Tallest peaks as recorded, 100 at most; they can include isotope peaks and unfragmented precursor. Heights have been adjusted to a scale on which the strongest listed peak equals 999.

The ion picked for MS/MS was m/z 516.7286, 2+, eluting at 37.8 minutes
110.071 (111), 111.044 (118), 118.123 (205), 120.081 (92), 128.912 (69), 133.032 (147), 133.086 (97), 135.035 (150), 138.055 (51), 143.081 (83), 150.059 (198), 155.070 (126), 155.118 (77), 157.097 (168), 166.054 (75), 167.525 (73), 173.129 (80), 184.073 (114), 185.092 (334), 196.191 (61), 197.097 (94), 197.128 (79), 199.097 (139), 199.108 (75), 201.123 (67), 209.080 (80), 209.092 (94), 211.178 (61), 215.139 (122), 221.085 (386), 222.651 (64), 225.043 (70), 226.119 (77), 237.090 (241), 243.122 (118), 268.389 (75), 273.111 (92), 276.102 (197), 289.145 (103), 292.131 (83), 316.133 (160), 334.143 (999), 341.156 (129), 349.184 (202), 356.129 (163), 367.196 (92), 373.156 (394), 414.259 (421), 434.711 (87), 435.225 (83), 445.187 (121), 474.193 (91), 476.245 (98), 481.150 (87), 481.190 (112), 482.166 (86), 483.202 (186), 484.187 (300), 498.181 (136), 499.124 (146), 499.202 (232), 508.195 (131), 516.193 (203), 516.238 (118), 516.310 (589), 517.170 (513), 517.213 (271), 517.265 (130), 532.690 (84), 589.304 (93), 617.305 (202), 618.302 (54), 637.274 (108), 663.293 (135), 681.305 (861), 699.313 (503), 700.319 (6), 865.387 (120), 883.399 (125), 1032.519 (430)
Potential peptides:
1) QPM[+15.9949]QPTPSM | very high
PTMs: oxidation on M3 | Bond coverage: 5 of 8 | Protein: Interferon regulatory factor 6 (IRF6, O14896) | Observed mass: 1031.443 Da | Stretches of unproven order: Q1-P2, Q4-T6
Marked peaks: {"150.059": "y1", "209.092": "b2-NH3", "226.119": "b2", "237.090": "y2", "316.133": "y3-H2O", "334.143": "y3", "356.129": "b3-NH3", "373.156": "b3", "483.202": "b4-H2O", "484.187": "b4-NH3", "681.305": "b6-H2O", "699.313": "b6", "700.319": "b6 M+1", "865.387": "b8-H2O", "883.399": "b8"}

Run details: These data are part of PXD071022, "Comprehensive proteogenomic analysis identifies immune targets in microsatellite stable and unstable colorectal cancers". Derived from Homo sapiens. HLA class I immunopeptidomics of primary colorectal tumours was combined with matched RNA-seq. The aim was to find tumour-associated and aberrantly expressed tumour-specific antigens, and to test whether microsatellite-stable tumours are antigen poor compared with microsatellite-unstable ones. Each tumour gave one immunoprecipitation, injected twice. Sample details: material: primary tumor tissue (rectum); clinical group: rectum adenocarcinoma; extract: HLA class I peptides (W6/32 immunoprecipitation). Note that the peptides were measured with no protease digestion. Instrument for these spectra: Orbitrap Ascend.